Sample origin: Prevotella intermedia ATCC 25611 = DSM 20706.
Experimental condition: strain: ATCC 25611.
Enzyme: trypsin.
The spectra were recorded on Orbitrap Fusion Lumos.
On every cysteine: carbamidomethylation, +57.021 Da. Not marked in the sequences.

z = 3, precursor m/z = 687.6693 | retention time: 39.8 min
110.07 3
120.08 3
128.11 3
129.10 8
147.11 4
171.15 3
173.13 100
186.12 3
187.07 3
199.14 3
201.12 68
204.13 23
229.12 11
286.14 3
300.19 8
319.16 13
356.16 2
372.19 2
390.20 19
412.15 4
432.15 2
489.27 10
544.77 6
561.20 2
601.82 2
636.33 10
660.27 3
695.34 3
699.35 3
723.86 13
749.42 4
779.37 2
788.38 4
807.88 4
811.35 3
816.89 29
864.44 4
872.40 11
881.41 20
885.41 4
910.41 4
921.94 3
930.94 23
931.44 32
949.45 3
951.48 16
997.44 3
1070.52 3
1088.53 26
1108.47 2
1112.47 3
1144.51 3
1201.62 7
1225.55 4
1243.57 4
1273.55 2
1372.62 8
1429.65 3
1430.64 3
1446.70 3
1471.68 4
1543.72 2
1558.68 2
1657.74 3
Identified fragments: 110.07 -> H immonium; 120.08 -> F immonium; 129.10 -> y1-H2O; 147.11 -> y1; 171.15 -> int(VV-CO); 173.13 -> a2; 186.12 -> y2-H2O; 187.07 -> int(EG); 199.14 -> int(VV); 201.12 -> b2; 204.13 -> y2; 229.12 -> int(VE); 286.14 -> int(VEG); 300.19 -> b3; 319.16 -> y3; 372.19 -> y4-H2O; 390.20 -> y4; 489.27 -> y5; 544.77 -> y10²⁺; 636.33 -> y6; 695.34 -> y13²⁺; 723.86 -> y14²⁺; 749.42 -> y7; 779.37 -> y15-H2O²⁺; 788.38 -> y15²⁺; 807.88 -> y16-H2O²⁺; 816.89 -> y16²⁺; 864.44 -> y8; 872.40 -> y17-H2O²⁺; 881.41 -> y17²⁺; 921.94 -> y18-H2O²⁺; 930.94 -> y18²⁺; 931.44 -> y18²⁺ 13C; 951.48 -> y9; 1070.52 -> y10-H2O; 1088.53 -> y10; 1201.62 -> y11; 1446.70 -> y14
Best hit: TVVEGEGGMIHSDIFVADGK [secure, 99%]
Calculated monoisotopic mass: 2059.9885 Da
Explained intensity: 86%
Bond coverage: 17 of 19
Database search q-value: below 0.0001
Measured neutral mass: 2059.986 Da